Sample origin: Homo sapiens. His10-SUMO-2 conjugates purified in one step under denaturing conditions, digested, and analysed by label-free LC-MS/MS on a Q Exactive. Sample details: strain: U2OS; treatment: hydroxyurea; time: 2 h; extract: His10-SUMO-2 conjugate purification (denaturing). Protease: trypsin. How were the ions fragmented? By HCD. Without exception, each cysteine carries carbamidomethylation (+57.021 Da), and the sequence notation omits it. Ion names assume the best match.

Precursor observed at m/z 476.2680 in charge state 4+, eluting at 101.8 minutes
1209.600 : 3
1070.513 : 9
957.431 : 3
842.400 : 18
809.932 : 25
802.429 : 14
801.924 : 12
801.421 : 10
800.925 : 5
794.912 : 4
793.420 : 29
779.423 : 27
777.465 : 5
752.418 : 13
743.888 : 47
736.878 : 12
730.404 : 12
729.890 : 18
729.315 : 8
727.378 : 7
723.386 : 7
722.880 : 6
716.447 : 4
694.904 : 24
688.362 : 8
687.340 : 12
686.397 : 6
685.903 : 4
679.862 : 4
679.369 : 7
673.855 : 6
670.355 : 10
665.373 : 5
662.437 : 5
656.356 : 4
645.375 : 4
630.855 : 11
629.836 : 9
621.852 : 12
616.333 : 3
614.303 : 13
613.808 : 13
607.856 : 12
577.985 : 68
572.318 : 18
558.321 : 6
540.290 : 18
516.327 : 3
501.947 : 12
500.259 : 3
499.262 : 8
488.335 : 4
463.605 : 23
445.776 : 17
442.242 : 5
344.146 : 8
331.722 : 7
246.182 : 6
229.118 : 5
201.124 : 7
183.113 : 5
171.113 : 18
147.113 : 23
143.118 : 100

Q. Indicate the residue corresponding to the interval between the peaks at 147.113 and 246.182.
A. Gap: 99.069 | Match: valine (V) | Residue mass: 99.068

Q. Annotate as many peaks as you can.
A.
* 147.113 = y1 +K
* 246.182 = y2 +V
* 662.437 = y5 +RLF
* 331.722 = y5^2+
* 777.465 = y6 +D
* 445.776 = y7^2+ +L
* 694.904 = y11^2+
* 463.605 = y11^3+
* 752.418 = y12^2+ +D
* 501.947 = y12^3+
* 809.932 = y13^2+ +D
* 540.290 = y13^3+
* 577.985 = y14^3+ +L
* 171.113 = b2 +GL
* 685.903 = y11-18^2+
* 686.397 = y11-17^2+
* 800.925 = y13-18^2+
* 801.421 = y13-17^2+
* 143.118 = a2
* 201.124 = int. LD-28
* 229.118 = int. LD
* 344.146 = int. LDD
* 499.262 = int. DLRN
* 516.327 = int. RLFV
* 801.924 = y13-17^2+ isotope
* 802.429 = y13-17^2+ 2nd isotope

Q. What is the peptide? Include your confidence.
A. GLLDDLRNDLDRLFVK (prob. 0.99)

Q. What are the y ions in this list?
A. y1, y2, y5, y6, y7, y11, y12, y13 and y14.

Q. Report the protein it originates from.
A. Cytoskeleton-associated protein 4 (CKAP4, Q07065), residues 579 to 594.

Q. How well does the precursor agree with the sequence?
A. Calculated m/z 476.2665 implies an error of +3.1 ppm.